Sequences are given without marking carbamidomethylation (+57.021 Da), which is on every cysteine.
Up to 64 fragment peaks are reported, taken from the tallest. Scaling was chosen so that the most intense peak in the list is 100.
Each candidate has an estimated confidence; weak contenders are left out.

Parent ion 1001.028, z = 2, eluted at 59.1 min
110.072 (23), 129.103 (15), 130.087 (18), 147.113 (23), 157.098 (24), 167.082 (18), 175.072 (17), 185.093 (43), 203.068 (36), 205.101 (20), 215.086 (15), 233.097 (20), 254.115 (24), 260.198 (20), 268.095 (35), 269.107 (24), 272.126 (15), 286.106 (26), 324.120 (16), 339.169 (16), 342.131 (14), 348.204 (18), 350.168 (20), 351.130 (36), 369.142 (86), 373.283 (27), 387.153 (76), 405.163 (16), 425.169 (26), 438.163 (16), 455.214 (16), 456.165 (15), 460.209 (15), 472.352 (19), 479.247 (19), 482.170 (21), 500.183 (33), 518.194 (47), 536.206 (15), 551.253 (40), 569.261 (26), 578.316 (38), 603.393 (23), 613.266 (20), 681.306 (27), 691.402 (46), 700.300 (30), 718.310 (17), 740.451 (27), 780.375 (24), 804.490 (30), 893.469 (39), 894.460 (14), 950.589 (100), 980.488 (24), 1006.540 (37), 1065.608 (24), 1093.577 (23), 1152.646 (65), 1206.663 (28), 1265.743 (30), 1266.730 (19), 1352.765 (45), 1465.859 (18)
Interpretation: DSTTMLSISDPIHMVLIK
Confidence: 0.99
Modifications: none
Elemental formula: C87H149N21O28S2
Calculated mass: 2000.0322 Da
Explained intensity: 47%
Bond coverage: 14 of 17
Protein's organism: Homo sapiens
Observed mass: 2000.041 Da
Order not shown by the fragments: D1-S2, P11-I12
Peak annotations:
110.072 imm H
129.103 y1-H2O
130.087 y1-NH3
147.113 y1
175.072 a2
203.068 b2
260.198 y2
286.106 b3-H2O
348.204 int PIH
373.283 y3
387.153 b4-H2O
405.163 b4
472.352 y4
479.247 int PIHM
518.194 b5-H2O
536.206 b5
578.316 int PIHMV
603.393 y5
691.402 int PIHMVL
718.310 b7-H2O
740.451 y6
950.589 y8
1065.608 y9
1152.646 y10
1265.743 y11
1352.765 y12
1465.859 y13

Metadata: The sample derives from Homo sapiens. Fragmentation used: HCD.